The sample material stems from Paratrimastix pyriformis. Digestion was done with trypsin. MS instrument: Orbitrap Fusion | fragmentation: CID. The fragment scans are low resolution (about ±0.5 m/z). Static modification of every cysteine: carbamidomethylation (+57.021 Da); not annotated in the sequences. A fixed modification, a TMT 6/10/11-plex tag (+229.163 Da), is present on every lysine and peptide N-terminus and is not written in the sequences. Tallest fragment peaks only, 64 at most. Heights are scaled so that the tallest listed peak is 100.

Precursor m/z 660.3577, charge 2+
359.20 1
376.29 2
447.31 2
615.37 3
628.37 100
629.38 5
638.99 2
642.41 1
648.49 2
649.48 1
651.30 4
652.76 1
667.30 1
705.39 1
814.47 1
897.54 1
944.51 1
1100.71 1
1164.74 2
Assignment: EM[Oxidation]FGYAK, highly likely, 90%
Theoretical neutral mass: 1318.6997 Da | Precursor mass error: +0.9 ppm | Intensity explained: 6% | Backbone bonds with an ion: 2 of 6 | Source protein: 26S proteasome regulatory subunit S10B B (PAPYR_4116, A0ABQ8UMN2) | Stretches of unproven order: E1-Y5
Ions assigned: 376.29 = y1, 447.31 = y2, 651.30 = parent-H2O++